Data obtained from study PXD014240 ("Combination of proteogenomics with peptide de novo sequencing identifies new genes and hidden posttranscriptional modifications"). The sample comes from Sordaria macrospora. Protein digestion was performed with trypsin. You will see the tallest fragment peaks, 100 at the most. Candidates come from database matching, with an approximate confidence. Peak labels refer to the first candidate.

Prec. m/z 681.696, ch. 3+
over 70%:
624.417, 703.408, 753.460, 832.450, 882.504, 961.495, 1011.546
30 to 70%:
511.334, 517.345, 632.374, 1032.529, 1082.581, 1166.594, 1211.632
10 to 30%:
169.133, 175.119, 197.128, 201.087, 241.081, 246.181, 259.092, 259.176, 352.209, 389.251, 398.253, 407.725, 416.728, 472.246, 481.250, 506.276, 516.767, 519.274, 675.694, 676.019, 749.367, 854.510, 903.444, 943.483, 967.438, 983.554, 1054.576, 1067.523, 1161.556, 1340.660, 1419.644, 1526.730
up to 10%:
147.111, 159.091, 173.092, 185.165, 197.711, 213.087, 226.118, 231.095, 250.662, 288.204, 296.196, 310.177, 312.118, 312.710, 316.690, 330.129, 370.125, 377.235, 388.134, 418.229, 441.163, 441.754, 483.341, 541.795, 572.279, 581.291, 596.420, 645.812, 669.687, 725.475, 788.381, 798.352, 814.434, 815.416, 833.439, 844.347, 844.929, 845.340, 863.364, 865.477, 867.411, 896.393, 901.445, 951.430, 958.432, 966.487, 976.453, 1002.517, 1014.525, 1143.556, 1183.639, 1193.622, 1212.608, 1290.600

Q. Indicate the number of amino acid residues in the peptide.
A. Peptide length = 17 residues.

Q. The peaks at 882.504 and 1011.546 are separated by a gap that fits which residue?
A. A difference of 129.042 is observed; it matches glutamate (E), residue mass 129.043.

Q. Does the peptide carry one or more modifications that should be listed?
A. No, nothing to report.

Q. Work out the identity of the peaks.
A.
y1 +R 175.12
y2 +L 288.20
y3 +T 389.25
y4 +K 517.35
y4^2 259.18
y5 +D 632.37
y5^2 316.69
y6 +A 703.41
y6^2 352.21
y7 +E 832.45
y7^2 416.73
y8 +E 961.50
y8^2 481.25
y9 +A 1032.53
y9^2 516.77
y10^2 +E 581.29
y11 +E 1290.60
y11^2 645.81
y12 +E 1419.64
b3 +RLQ 398.25
b4 +L 511.33
b5 +L 624.42
b5^2 312.71
b6 +E 753.46
b6^2 377.24
b7 +E 882.50
b7^2 441.75
b8 +E 1011.55
b8^2 506.28
b9 +A 1082.58
b9^2 541.80
b10 +E 1211.63
b11 +E 1340.66
b13 +AD 1526.73
y4-NH3^2 250.66
y7-H2O 814.43
y7-NH3 815.42
y7-H2O^2 407.73
y8-H2O 943.48
y8-H2O^2 472.25
y9-H2O 1014.53
y10-H2O 1143.56
y10-H2O^2 572.28
b7-NH3 865.48
b10-H2O 1193.62
a4 483.34
a5 596.42
a7 854.51
a8 983.55
precursor-H2O^3 675.69
precursor-NH3^3 676.02
internal-EA-CO 173.09
internal-EA 201.09
internal-EE-CO 231.10
internal-EE-H2O 241.08
internal-EE 259.09
internal-EEA-H2O 312.12
internal-EEA 330.13
internal-EEE-H2O 370.13
internal-EEE 388.13

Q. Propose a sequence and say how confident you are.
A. RLQLLEEEAEEADKTLR
How sure: 0.99
Lower-ranked matches: none in contention
Another precursor seems to contribute: VLDM[+15.9949]QDGSIVAM[+15.9949]TETGDVK, charge 3, m/z 680.99; its peaks: y1 147.11, y2 246.18, y4 418.23, y5 519.27, y7 749.37, y9 967.44